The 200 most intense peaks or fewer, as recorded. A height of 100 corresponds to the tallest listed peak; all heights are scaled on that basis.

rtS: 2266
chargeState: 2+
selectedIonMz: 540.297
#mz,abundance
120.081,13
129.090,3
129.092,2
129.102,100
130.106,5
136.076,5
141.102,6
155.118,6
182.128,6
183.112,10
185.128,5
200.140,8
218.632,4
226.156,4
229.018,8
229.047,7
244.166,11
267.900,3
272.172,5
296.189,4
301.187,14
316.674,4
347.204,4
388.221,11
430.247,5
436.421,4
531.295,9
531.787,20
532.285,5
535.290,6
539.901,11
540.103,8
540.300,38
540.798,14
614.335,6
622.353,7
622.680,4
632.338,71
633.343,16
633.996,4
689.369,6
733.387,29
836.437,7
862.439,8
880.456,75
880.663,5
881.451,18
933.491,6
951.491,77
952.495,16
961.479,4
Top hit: KAFTPFSGPK
Reliability: firm
Formula: C52H78N12O13 | Intensity explained: 82% | Bond coverage: 9 of 9 | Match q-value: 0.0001 | Protein match: Xaa-Pro dipeptidase (PEPD, P12955) | Residues: 484-493 | Measured neutral mass: 1078.579 Da | Order not fixed by the main ion series: none
Matched peaks:
244.166 → y2+
301.187 → y3+
388.221 → y4+
535.290 → y5+
632.338 → y6+
316.674 → y6++
733.387 → y7+
880.456 → y8+
951.491 → y9+
200.140 → b2+
347.204 → b3+
836.437 → b8+
933.491 → b9+
129.102 → y1-H2O+
226.156 → y2-H2O+
614.335 → y6-H2O+
862.439 → y8-H2O+
182.128 → b2-H2O+
183.112 → b2-NH3+
430.247 → b4-H2O+
531.295 → parent-H2O++
531.787 → parent-NH3++
540.300 → parent++
120.081 → immonium F
130.106 → y1-H2O+ iso1
532.285 → parent-NH3++ iso1
540.798 → parent++ iso1
633.343 → y6+ iso1
952.495 → y9+ iso1

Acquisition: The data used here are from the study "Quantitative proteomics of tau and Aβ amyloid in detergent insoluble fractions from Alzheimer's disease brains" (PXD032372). The sample comes from Homo sapiens. Conditions of this sample: material: frontal cortex; clinical group: Alzheimer's disease. Protease used: Lys-N. Tandem mass spectra were obtained on Orbitrap Eclipse by means of HCD fragmentation.